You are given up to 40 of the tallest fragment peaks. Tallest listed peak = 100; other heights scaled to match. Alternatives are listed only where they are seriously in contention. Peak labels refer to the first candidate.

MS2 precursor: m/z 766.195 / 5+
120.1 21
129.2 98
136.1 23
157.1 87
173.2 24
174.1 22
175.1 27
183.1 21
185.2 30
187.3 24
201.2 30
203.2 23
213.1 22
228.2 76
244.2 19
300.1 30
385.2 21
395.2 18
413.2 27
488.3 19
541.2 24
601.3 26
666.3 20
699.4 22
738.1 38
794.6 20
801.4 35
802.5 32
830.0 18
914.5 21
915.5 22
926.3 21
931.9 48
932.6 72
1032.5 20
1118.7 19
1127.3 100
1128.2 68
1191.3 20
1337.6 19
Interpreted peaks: y11 = 1337.6, y12++ = 738.1, y14++ = 830.0, y20++ = 1127.3, y21++ = 1191.3, y25+++ = 931.9, b2 = 157.1, b3 = 228.2, a2 or y1-H2O = 129.2, y13++ or y21+++ = 794.6, y8-H2O or y28+++ = 1032.5, immonium F = 120.1
Best hit: GVALSDW[+3.9949]STLPDSLKPALEAIALHGTEENFERVEK
Reliability: 35%

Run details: The specimen is from Escherichia coli. Recorded for this sample: material: cell pellet; medium: Mueller-Hinton II broth; time: overnight culture. Peptides were produced with trypsin as the protease. Fragment spectra were generated by HCD and measured on Orbitrap Fusion Lumos. Fragment m/z values are accurate only to about 0.5.